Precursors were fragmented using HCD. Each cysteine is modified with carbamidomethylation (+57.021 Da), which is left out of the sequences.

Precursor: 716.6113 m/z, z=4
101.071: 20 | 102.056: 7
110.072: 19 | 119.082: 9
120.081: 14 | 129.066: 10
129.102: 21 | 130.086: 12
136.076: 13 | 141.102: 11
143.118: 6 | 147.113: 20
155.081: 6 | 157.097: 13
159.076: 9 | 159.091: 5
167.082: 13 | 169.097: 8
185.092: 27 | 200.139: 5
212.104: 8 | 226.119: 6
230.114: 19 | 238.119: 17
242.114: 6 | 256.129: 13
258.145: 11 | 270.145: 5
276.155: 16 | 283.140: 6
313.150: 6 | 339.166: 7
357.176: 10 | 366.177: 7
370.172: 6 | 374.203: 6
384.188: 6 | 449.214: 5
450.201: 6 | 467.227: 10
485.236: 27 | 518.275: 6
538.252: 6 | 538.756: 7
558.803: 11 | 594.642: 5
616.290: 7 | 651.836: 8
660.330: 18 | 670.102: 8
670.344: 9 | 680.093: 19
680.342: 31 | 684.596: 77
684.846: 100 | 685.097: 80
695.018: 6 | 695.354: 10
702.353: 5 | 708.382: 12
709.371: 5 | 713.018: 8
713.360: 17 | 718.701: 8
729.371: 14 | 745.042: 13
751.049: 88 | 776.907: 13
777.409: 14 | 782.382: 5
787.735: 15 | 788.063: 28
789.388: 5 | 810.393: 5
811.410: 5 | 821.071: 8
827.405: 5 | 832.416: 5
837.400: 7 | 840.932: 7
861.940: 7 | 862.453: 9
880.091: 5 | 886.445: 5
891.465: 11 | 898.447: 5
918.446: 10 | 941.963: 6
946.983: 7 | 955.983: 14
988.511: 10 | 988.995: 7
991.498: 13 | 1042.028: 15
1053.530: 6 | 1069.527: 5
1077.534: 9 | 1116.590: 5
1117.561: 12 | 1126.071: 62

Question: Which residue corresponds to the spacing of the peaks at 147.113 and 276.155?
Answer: The peaks are 129.042 apart, matching glutamate (E) with residue mass 129.043.

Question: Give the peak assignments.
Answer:
* 101.07 = a2+
* 102.06 = E immonium
* 110.07 = H immonium
* 129.07 = b2+
* 129.10 = y1-H2O+
* 130.09 = y1-NH3+
* 147.11 = y1+
* 226.12 = b3+
* 238.12 = int APS-H2O
* 256.13 = int APS
* 258.15 = y2-H2O+
* 270.15 = int PAT
* 276.16 = y2+
* 313.15 = b4+
* 357.18 = int PSAT
* 366.18 = b5-H2O+
* 384.19 = b5+
* 467.23 = b6-H2O+
* 485.24 = b6+
* 558.80 = y9++
* 594.64 = y15+++
* 651.84 = y11++
* 660.33 = y24++++
* 684.60 = y25++++
* 684.85 = y25++++ isotope
* 685.10 = y25++++ 2nd isotope
* 695.02 = y18+++
* 695.35 = y18+++ isotope
* 702.35 = y26++++
* 708.38 = y12++
* 718.70 = y19+++
* 751.05 = y20+++
* 776.91 = y13++
* 777.41 = y13++ isotope
* 832.42 = y14-NH3++
* 840.93 = y14++
* 891.47 = y15++
* 946.98 = y16-H2O++
* 955.98 = y16++
* 991.50 = y17++
* 1042.03 = y18++
* 1077.53 = y19++
* 1116.59 = y9+
* 1117.56 = y20-NH3++
* 1126.07 = y20++

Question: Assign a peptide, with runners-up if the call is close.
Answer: GAPSATQPATAETQHIADQVRSQLEEK
Confidence in the match: very high, 99%